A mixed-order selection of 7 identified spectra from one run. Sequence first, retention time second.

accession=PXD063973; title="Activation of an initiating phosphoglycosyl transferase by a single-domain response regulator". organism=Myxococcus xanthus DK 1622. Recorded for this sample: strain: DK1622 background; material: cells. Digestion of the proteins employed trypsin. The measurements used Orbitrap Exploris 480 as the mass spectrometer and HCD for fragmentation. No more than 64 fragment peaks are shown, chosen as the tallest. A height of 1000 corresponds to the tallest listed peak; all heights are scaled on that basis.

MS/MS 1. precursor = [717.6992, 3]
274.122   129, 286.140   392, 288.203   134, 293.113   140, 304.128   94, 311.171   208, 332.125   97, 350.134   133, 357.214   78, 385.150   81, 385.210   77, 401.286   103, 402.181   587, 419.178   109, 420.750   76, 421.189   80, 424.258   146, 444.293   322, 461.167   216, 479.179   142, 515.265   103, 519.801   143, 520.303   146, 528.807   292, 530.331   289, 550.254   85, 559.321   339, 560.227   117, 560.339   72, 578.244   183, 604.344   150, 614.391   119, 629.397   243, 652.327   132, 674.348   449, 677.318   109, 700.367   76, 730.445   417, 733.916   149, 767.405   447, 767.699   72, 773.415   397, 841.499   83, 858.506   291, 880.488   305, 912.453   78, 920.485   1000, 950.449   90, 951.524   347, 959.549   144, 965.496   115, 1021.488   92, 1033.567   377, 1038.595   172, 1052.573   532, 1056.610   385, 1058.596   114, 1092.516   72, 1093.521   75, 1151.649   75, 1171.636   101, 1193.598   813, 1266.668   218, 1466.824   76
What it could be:
  EGYEVVTTTDPTQTVEILR [99%]
Peak assignments:
274.122   129 <?>, 286.140   392 <?>, 288.203   134 <y2>, 293.113   140 <?>, 304.128   94 <?>, 311.171   208 <?>, 332.125   97 <b3-H2O>, 350.134   133 <b3>, 357.214   78 <y6-NH3^2+>, 385.150   81 <?>, 385.210   77 <?>, 401.286   103 <y3>, 402.181   587 <?>, 419.178   109 <int. TTTD>, 420.750   76 <y7-H2O^2+>, 421.189   80 <?>, 424.258   146 <?>, 444.293   322 <?>, 461.167   216 <b4-H2O>, 479.179   142 <b4>, 515.265   103 <?>, 519.801   143 <y9-H2O^2+>, 520.303   146 <y9-NH3^2+>, 528.807   292 <y9^2+>, 530.331   289 <y4>, 550.254   85 <a5>, 559.321   339 <?>, 560.227   117 <b5-H2O>, 560.339   72 <?>, 578.244   183 <b5>, 604.344   150 <?>, 614.391   119 <?>, 629.397   243 <y5>, 652.327   132 <?>, 674.348   449 <?>, 677.318   109 <b6>, 700.367   76 <?>, 730.445   417 <y6>, 733.916   149 <?>, 767.405   447 <?>, 767.699   72 <?>, 773.415   397 <?>, 841.499   83 <?>, 858.506   291 <y7>, 880.488   305 <?>, 912.453   78 <?>, 920.485   1000 <?>, 950.449   90 <?>, 951.524   347 <?>, 959.549   144 <y8>, 965.496   115 <?>, 1021.488   92 <?>, 1033.567   377 <?>, 1038.595   172 <y9-H2O>, 1052.573   532 <?>, 1056.610   385 <y9>, 1058.596   114 <?>, 1092.516   72 <?>, 1093.521   75 <?>, 1151.649   75 <?>, 1171.636   101 <y10>, 1193.598   813 <?>, 1266.668   218 <?>, 1466.824   76 <?>
Recorded at 29.0 min

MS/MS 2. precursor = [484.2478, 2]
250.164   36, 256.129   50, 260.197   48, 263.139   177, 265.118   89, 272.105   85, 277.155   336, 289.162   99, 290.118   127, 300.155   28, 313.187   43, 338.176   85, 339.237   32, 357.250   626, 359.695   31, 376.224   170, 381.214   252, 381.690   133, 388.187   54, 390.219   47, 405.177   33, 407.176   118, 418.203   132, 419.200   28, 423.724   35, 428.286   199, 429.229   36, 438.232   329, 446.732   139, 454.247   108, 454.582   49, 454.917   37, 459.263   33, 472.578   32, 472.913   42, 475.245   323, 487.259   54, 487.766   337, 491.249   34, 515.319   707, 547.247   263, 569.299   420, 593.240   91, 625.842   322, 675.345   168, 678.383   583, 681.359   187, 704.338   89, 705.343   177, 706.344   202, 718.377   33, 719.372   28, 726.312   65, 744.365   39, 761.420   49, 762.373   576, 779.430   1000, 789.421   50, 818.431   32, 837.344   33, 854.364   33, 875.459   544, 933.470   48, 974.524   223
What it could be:
  GMTYSAPIK [99%]
Peak assignments:
250.164   36 <?>, 256.129   50 <int. SAP>, 260.197   48 <y2>, 263.139   177 <?>, 265.118   89 <int. TY>, 272.105   85 <b3-H2O>, 277.155   336 <?>, 289.162   99 <?>, 290.118   127 <b3>, 300.155   28 <?>, 313.187   43 <?>, 338.176   85 <?>, 339.237   32 <y3-H2O>, 357.250   626 <y3>, 359.695   31 <?>, 376.224   170 <?>, 381.214   252 <y7-H2O^2+>, 381.690   133 <?>, 388.187   54 <?>, 390.219   47 <y7^2+>, 405.177   33 <?>, 407.176   118 <?>, 418.203   132 <?>, 419.200   28 <?>, 423.724   35 <?>, 428.286   199 <y4>, 429.229   36 <?>, 438.232   329 <?>, 446.732   139 <y8-H2O^2+>, 454.247   108 <?>, 454.582   49 <?>, 454.917   37 <?>, 459.263   33 <?>, 472.578   32 <?>, 472.913   42 <?>, 475.245   323 <p-H2O^2+>, 487.259   54 <?>, 487.766   337 <?>, 491.249   34 <?>, 515.319   707 <y5>, 547.247   263 <?>, 569.299   420 <?>, 593.240   91 <b6-H2O>, 625.842   322 <?>, 675.345   168 <?>, 678.383   583 <y6>, 681.359   187 <?>, 704.338   89 <?>, 705.343   177 <?>, 706.344   202 <?>, 718.377   33 <?>, 719.372   28 <?>, 726.312   65 <?>, 744.365   39 <?>, 761.420   49 <y7-H2O>, 762.373   576 <?>, 779.430   1000 <y7>, 789.421   50 <?>, 818.431   32 <?>, 837.344   33 <?>, 854.364   33 <?>, 875.459   544 <?>, 933.470   48 <?>, 974.524   223 <?>
Probably mixed in: AQIYVLSKEEGGR, charge 3, m/z 483.93; its peaks: 289.16 is y3, 313.19 is b3, 418.20 is y4, 547.25 is y5, 675.35 is y6, 762.37 is y7, 875.46 is y8, 974.52 is y9
Recorded at 17.1 min

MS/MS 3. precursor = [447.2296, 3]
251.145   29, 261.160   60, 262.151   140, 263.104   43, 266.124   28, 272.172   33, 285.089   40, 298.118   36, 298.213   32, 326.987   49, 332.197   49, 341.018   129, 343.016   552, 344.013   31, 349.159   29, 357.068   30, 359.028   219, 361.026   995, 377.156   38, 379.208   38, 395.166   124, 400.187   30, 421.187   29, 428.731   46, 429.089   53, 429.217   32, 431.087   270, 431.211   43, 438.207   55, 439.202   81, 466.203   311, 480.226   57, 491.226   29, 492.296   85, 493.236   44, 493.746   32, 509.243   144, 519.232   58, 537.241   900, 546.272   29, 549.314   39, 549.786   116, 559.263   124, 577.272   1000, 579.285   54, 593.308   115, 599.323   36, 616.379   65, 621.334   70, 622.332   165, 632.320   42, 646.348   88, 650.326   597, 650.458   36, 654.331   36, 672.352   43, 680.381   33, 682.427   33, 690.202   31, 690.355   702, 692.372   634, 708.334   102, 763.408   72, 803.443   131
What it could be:
  HAGEAALLEWSR [99%]
Peak assignments:
251.145   29 <?>, 261.160   60 <?>, 262.151   140 <y2>, 263.104   43 <?>, 266.124   28 <b3>, 272.172   33 <?>, 285.089   40 <?>, 298.118   36 <?>, 298.213   32 <int. ALL>, 326.987   49 <?>, 332.197   49 <?>, 341.018   129 <?>, 343.016   552 <?>, 344.013   31 <?>, 349.159   29 <?>, 357.068   30 <?>, 359.028   219 <?>, 361.026   995 <?>, 377.156   38 <b4-H2O>, 379.208   38 <?>, 395.166   124 <b4>, 400.187   30 <?>, 421.187   29 <?>, 428.731   46 <?>, 429.089   53 <?>, 429.217   32 <?>, 431.087   270 <?>, 431.211   43 <?>, 438.207   55 <a5>, 439.202   81 <?>, 466.203   311 <b5>, 480.226   57 <?>, 491.226   29 <?>, 492.296   85 <?>, 493.236   44 <?>, 493.746   32 <?>, 509.243   144 <a6>, 519.232   58 <b6-H2O>, 537.241   900 <b6>, 546.272   29 <?>, 549.314   39 <?>, 549.786   116 <?>, 559.263   124 <y4-H2O>, 577.272   1000 <y4>, 579.285   54 <?>, 593.308   115 <?>, 599.323   36 <?>, 616.379   65 <?>, 621.334   70 <?>, 622.332   165 <a7>, 632.320   42 <b7-H2O>, 646.348   88 <?>, 650.326   597 <b7>, 650.458   36 <?>, 654.331   36 <?>, 672.352   43 <y5-H2O>, 680.381   33 <?>, 682.427   33 <?>, 690.202   31 <?>, 690.355   702 <y5>, 692.372   634 <?>, 708.334   102 <?>, 763.408   72 <b8>, 803.443   131 <y6>
Recorded at 23.1 min

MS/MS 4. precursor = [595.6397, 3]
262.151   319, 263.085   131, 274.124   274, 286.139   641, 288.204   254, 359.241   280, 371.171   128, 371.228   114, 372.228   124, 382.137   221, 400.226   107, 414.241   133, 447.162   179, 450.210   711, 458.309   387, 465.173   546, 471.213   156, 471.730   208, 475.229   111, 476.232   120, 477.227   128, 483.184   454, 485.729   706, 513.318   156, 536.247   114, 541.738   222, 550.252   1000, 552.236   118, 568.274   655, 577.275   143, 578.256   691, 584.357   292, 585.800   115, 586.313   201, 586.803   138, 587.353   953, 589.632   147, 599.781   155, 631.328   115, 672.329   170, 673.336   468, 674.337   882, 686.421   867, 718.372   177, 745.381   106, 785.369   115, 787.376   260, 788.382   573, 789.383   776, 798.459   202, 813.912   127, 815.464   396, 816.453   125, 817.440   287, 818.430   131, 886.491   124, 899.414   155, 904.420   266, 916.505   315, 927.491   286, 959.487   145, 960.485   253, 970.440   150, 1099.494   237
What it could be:
  SAHREFGNAEVEVLAR [99%]
Peak assignments:
262.151   319 <?>, 263.085   131 <?>, 274.124   274 <?>, 286.139   641 <?>, 288.204   254 <?>, 359.241   280 <y3>, 371.171   128 <?>, 371.228   114 <?>, 372.228   124 <?>, 382.137   221 <?>, 400.226   107 <?>, 414.241   133 <?>, 447.162   179 <?>, 450.210   711 <b8^2+>, 458.309   387 <y4>, 465.173   546 <?>, 471.213   156 <?>, 471.730   208 <?>, 475.229   111 <?>, 476.232   120 <?>, 477.227   128 <?>, 483.184   454 <?>, 485.729   706 <b9^2+>, 513.318   156 <?>, 536.247   114 <?>, 541.738   222 <b10-NH3^2+>, 550.252   1000 <b10^2+>, 552.236   118 <?>, 568.274   655 <?>, 577.275   143 <?>, 578.256   691 <?>, 584.357   292 <?>, 585.800   115 <?>, 586.313   201 <?>, 586.803   138 <?>, 587.353   953 <y5>, 589.632   147 <p-H2O^3+>, 599.781   155 <b11^2+>, 631.328   115 <?>, 672.329   170 <?>, 673.336   468 <?>, 674.337   882 <?>, 686.421   867 <y6>, 718.372   177 <?>, 745.381   106 <?>, 785.369   115 <b7>, 787.376   260 <?>, 788.382   573 <?>, 789.383   776 <?>, 798.459   202 <?>, 813.912   127 <?>, 815.464   396 <y7>, 816.453   125 <?>, 817.440   287 <?>, 818.430   131 <?>, 886.491   124 <?>, 899.414   155 <b8>, 904.420   266 <?>, 916.505   315 <?>, 927.491   286 <?>, 959.487   145 <?>, 960.485   253 <?>, 970.440   150 <?>, 1099.494   237 <b10>
Recorded at 18.3 min

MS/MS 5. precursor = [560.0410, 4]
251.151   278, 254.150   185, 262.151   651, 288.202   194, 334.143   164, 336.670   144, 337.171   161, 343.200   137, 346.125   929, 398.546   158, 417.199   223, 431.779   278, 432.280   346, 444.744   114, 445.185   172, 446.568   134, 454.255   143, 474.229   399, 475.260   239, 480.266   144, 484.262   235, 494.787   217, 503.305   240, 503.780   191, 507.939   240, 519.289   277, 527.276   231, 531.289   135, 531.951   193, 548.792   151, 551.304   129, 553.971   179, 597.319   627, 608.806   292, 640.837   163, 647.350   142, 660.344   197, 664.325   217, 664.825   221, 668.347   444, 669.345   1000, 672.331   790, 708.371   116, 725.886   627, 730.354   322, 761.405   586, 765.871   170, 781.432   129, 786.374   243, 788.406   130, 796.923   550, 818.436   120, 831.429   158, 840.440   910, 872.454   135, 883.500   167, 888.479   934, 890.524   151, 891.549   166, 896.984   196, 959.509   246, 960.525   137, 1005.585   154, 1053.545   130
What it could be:
  TEDVLSAALGSPHAPLSHHAAR [99%]
Peak assignments:
251.151   278 <?>, 254.150   185 <?>, 262.151   651 <?>, 288.202   194 <?>, 334.143   164 <?>, 336.670   144 <?>, 337.171   161 <?>, 343.200   137 <int. LSAA>, 346.125   929 <b3>, 398.546   158 <y11^3+>, 417.199   223 <int. HHAA>, 431.779   278 <?>, 432.280   346 <?>, 444.744   114 <y8^2+>, 445.185   172 <?>, 446.568   134 <y13^3+>, 454.255   143 <y4>, 474.229   399 <?>, 475.260   239 <?>, 480.266   144 <y9^2+>, 484.262   235 <y14^3+>, 494.787   217 <?>, 503.305   240 <?>, 503.780   191 <?>, 507.939   240 <y15^3+>, 519.289   277 <?>, 527.276   231 <?>, 531.289   135 <?>, 531.951   193 <?>, 548.792   151 <y10^2+>, 551.304   129 <?>, 553.971   179 <?>, 597.319   627 <y11^2+>, 608.806   292 <?>, 640.837   163 <y12^2+>, 647.350   142 <?>, 660.344   197 <?>, 664.325   217 <?>, 664.825   221 <?>, 668.347   444 <?>, 669.345   1000 <y13^2+>, 672.331   790 <?>, 708.371   116 <?>, 725.886   627 <y14^2+>, 730.354   322 <?>, 761.405   586 <y15^2+>, 765.871   170 <?>, 781.432   129 <?>, 786.374   243 <?>, 788.406   130 <y16-NH3^2+>, 796.923   550 <y16^2+>, 818.436   120 <?>, 831.429   158 <y17-H2O^2+>, 840.440   910 <y17^2+>, 872.454   135 <?>, 883.500   167 <?>, 888.479   934 <y8>, 890.524   151 <?>, 891.549   166 <?>, 896.984   196 <y18^2+>, 959.509   246 <y9>, 960.525   137 <?>, 1005.585   154 <?>, 1053.545   130 <?>
Recorded at 20.7 min

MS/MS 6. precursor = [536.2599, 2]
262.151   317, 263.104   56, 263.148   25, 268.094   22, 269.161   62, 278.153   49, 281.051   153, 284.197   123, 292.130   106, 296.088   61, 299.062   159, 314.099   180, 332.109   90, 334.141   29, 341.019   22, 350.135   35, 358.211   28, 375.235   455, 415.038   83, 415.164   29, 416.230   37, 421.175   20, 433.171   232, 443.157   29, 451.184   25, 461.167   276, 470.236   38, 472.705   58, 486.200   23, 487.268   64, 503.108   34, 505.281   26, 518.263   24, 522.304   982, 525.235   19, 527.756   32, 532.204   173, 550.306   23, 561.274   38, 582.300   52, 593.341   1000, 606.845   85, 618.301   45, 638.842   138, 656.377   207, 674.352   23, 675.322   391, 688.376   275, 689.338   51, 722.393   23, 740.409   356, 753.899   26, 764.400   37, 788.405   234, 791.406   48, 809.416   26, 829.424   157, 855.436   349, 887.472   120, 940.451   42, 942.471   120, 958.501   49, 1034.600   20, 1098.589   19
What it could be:
  ESDFAFLSR [99%]
Peak assignments:
262.151   317 <y2>, 263.104   56 <int. DF>, 263.148   25 <?>, 268.094   22 <?>, 269.161   62 <?>, 278.153   49 <?>, 281.051   153 <?>, 284.197   123 <?>, 292.130   106 <?>, 296.088   61 <?>, 299.062   159 <?>, 314.099   180 <b3-H2O>, 332.109   90 <b3>, 334.141   29 <int. DFA>, 341.019   22 <?>, 350.135   35 <int. SDF>, 358.211   28 <y3-NH3>, 375.235   455 <y3>, 415.038   83 <?>, 415.164   29 <?>, 416.230   37 <?>, 421.175   20 <?>, 433.171   232 <?>, 443.157   29 <?>, 451.184   25 <?>, 461.167   276 <b4-H2O>, 470.236   38 <?>, 472.705   58 <?>, 486.200   23 <?>, 487.268   64 <?>, 503.108   34 <?>, 505.281   26 <y4-NH3>, 518.263   24 <?>, 522.304   982 <y4>, 525.235   19 <?>, 527.756   32 <?>, 532.204   173 <b5-H2O>, 550.306   23 <?>, 561.274   38 <?>, 582.300   52 <?>, 593.341   1000 <y5>, 606.845   85 <?>, 618.301   45 <?>, 638.842   138 <?>, 656.377   207 <?>, 674.352   23 <?>, 675.322   391 <?>, 688.376   275 <?>, 689.338   51 <?>, 722.393   23 <y6-H2O>, 740.409   356 <y6>, 753.899   26 <?>, 764.400   37 <?>, 788.405   234 <?>, 791.406   48 <?>, 809.416   26 <?>, 829.424   157 <?>, 855.436   349 <y7>, 887.472   120 <?>, 940.451   42 <?>, 942.471   120 <y8>, 958.501   49 <?>, 1034.600   20 <?>, 1098.589   19 <?>
Probably mixed in: LAVLGGAWER, charge 2, m/z 536.30; its peaks: 284.20 is b3, 561.27 is y4, 618.30 is y5, 675.32 is y6, 788.41 is y7, 887.47 is y8
Recorded at 26.3 min

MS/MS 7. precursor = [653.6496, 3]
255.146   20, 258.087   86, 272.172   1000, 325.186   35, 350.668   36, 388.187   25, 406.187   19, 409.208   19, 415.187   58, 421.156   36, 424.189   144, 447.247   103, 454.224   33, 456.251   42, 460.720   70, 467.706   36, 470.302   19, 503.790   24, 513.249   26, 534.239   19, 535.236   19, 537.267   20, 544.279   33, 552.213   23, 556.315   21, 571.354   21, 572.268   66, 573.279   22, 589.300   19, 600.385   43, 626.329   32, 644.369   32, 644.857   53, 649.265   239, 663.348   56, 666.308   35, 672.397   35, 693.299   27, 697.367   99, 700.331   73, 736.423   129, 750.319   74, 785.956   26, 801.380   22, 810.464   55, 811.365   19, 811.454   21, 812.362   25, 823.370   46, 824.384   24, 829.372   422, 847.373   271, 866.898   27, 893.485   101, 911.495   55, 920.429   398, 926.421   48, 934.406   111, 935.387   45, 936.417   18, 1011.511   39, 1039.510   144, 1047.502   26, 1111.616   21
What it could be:
  YPDPVQEPIPC[+57.0215]YLDPR [98%]
Peak assignments:
255.146   20 <y2-NH3>, 258.087   86 <?>, 272.172   1000 <y2>, 325.186   35 <int. PVQ>, 350.668   36 <?>, 388.187   25 <?>, 406.187   19 <?>, 409.208   19 <int. PDPV>, 415.187   58 <?>, 421.156   36 <int. PC[+57.0215]Y>, 424.189   144 <?>, 447.247   103 <?>, 454.224   33 <?>, 456.251   42 <?>, 460.720   70 <y7^2+>, 467.706   36 <?>, 470.302   19 <?>, 503.790   24 <?>, 513.249   26 <?>, 534.239   19 <int. IPC[+57.0215]Y>, 535.236   19 <?>, 537.267   20 <int. PDPVQ>, 544.279   33 <a5>, 552.213   23 <int. C[+57.0215]YLD>, 556.315   21 <?>, 571.354   21 <?>, 572.268   66 <b5>, 573.279   22 <?>, 589.300   19 <?>, 600.385   43 <?>, 626.329   32 <?>, 644.369   32 <?>, 644.857   53 <?>, 649.265   239 <int. PC[+57.0215]YLD>, 663.348   56 <y5>, 666.308   35 <int. PDPVQE>, 672.397   35 <?>, 693.299   27 <?>, 697.367   99 <?>, 700.331   73 <b6>, 736.423   129 <?>, 750.319   74 <?>, 785.956   26 <?>, 801.380   22 <a7>, 810.464   55 <?>, 811.365   19 <b7-H2O>, 811.454   21 <?>, 812.362   25 <?>, 823.370   46 <y6>, 824.384   24 <?>, 829.372   422 <b7>, 847.373   271 <?>, 866.898   27 <?>, 893.485   101 <?>, 911.495   55 <?>, 920.429   398 <y7>, 926.421   48 <b8>, 934.406   111 <?>, 935.387   45 <?>, 936.417   18 <?>, 1011.511   39 <a9>, 1039.510   144 <b9>, 1047.502   26 <?>, 1111.616   21 <?>
Probably mixed in: HVFELALTLSPGSAEC[+57.0215]AR, charge 3, m/z 653.33; its peaks: 406.19 is y3, 513.25 is b4, 626.33 is b5, 693.30 is y6, 697.37 is b6, 750.32 is y7, 847.37 is y8, 911.50 is b8, 934.41 is y9, 1111.62 is b10
Recorded at 30.0 min